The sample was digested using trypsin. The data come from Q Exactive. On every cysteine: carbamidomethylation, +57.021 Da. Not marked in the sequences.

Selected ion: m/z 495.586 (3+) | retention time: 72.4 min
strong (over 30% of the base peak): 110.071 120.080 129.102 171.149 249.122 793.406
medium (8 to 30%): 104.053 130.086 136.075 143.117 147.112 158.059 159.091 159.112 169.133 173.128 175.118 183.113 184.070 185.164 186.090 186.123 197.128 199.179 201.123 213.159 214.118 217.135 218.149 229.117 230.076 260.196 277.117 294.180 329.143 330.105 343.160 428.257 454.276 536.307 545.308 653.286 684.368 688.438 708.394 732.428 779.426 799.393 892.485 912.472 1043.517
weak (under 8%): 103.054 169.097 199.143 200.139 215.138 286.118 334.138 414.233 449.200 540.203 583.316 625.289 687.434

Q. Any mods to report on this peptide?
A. No, there is none to report.

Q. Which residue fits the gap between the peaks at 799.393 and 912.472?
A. With a residue mass of 113.084, leucine or isoleucine (L/I) matches the gap of 113.079.

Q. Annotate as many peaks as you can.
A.
mz,ion
104.053,imm M
110.071,imm H
129.102,y1-H2O
130.086,y1-NH3
147.112,y1
201.123,a2
229.117,b2
260.196,y2
329.143,int(DNV)
343.160,b3
454.276,y4
583.316,y5
684.368,y6
799.393,y7
912.472,y8
1043.517,y9

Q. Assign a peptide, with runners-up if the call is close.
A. LDNVMLDTEGHIK
Confidence: 99%

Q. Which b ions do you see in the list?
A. b2 and b3.

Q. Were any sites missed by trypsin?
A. None.